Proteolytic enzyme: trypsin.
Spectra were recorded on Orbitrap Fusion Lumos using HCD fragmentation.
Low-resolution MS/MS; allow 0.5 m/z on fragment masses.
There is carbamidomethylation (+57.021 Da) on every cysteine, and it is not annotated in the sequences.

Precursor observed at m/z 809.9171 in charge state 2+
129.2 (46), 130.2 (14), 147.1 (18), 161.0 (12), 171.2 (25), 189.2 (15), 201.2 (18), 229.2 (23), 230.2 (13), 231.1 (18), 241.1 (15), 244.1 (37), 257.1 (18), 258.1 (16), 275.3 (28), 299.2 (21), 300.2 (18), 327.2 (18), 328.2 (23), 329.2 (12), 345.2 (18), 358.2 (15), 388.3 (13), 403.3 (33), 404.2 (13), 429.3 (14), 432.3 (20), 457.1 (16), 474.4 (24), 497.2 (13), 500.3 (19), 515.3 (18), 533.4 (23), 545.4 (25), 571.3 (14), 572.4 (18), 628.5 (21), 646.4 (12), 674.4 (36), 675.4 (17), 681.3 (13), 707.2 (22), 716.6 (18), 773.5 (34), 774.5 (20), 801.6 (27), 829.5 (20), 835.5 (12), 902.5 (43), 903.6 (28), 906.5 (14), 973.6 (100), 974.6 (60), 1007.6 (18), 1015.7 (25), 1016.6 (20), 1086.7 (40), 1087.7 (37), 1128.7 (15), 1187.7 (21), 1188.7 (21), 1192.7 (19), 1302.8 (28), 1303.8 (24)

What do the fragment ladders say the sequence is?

Converting the precursor at m/z 809.9171 (2+) to neutral mass gives 1617.820 Da.

Start at 19.018 (water plus a proton) and follow the y series from the C-terminus:
y1 147.1: +128.1 = K/Q
y2 275.3: +128.2 = K/Q
y3 403.3: +128.0 = K/Q
y4 474.4: +71.1 = A
y5 545.4: +71.0 = A
y6 674.4: +129.0 = E
y7 773.5: +99.1 = V
y8 902.5: +129.0 = E
y9 973.6: +71.1 = A
y10 1086.7: +113.1 = L/I
y11 1187.7: +101.0 = T
y12 1302.8: +115.1 = D
The gap from the last y ion to the whole peptide (MH+) is 316.0, which corresponds to possibly C(+57.02) + R

b series, read from the N-terminus, beginning at a proton (1.007):
b2 189.2: +188.2 = possibly G + M, or S + T
b4 432.3: +243.1 = possibly D + K/Q, or E + N, or G + W, or R + S
b5 533.4: +101.1 = T
b6 646.4: +113.0 = L/I

From b 189.2, y 1302.8 and the neutral mass: 127.8 = K/Q

These singly charged ions give only part of the sequence: <gap 188.2>(K/Q)DTLAEVEAA(K/Q)(K/Q)(K/Q). L = Leu or Ile.

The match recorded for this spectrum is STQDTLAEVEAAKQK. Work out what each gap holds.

Gap 188.2 -> ST (188.080)
The peptide's calculated mass is 1617.821 Da.

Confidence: very high
Peak assignments:
973.6 y9
974.6 y9 M+1
129.2 y1-18
902.5 y8
1086.7 y10
674.4 y6
773.5 y7
403.3 y3
1302.8 y12
275.3 y2
903.6 y8 M+1
171.2 b2-18
545.4 y5
1303.8 y12 M+1
474.4 y4
533.4 b5
299.2 b3-18
1187.7 y11
774.5 y7 M+1
432.3 b4
257.1 y2-18
515.3 b5-18
147.1 y1
675.4 y6 M+1
189.2 b2
646.4 b6